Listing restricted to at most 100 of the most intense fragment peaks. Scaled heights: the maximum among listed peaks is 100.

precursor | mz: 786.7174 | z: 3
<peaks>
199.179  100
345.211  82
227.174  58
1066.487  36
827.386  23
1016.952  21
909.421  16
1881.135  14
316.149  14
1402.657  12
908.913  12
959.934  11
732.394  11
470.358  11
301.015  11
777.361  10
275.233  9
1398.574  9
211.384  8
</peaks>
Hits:
1) IIVDTYGGHGSHGGGAFSGKDPTK - 0.90
Modified residues: none; Molecular formula: C103H156N30O34; Bond coverage: 6 of 23; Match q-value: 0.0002; Source protein: S-adenosylmethionine synthase (metK, A0A0K2G880); Taxon: Nitrospira moscoviensis; Measured neutral mass: 2357.130 Da
Peaks accounted for: a_2 = 199.179, y_3 = 345.211, b_2 = 227.174, y_22^2 = 1066.487, y_18^2 = 827.386, y_21^2 = 1016.952, y_19^2+i = 909.421, internal VDT = 316.149, y_15 = 1402.657, y_19^2 = 908.913

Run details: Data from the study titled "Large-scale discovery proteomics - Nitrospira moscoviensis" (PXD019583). The analysed material came from Nitrospira moscoviensis. The digestion used trypsin. What were the spectra measured on? Q Exactive.